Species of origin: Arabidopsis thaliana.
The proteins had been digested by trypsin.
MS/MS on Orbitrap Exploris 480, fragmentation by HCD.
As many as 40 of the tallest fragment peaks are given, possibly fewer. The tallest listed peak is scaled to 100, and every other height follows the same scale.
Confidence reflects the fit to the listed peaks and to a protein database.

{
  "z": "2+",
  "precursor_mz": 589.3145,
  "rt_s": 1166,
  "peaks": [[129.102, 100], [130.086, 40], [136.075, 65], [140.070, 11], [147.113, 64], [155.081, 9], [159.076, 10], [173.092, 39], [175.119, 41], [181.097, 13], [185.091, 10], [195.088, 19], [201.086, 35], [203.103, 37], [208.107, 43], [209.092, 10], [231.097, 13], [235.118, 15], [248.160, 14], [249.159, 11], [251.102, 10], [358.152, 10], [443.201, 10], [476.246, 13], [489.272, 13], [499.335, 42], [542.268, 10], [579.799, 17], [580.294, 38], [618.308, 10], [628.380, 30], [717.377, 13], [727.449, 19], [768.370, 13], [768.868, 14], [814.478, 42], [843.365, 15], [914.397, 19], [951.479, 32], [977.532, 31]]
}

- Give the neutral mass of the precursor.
  In daltons, 1176.614, from (m/z − 1.00728) × 2.

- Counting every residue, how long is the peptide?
  The peptide has 10 residues.

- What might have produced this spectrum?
  #1 AEYSVEPVKR	99%

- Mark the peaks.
  136.075,imm(Y)
173.092,a2
175.119,y1
201.086,b2
489.272,y8++
499.335,y4
628.380,y5
727.449,y6
814.478,y7
977.532,y8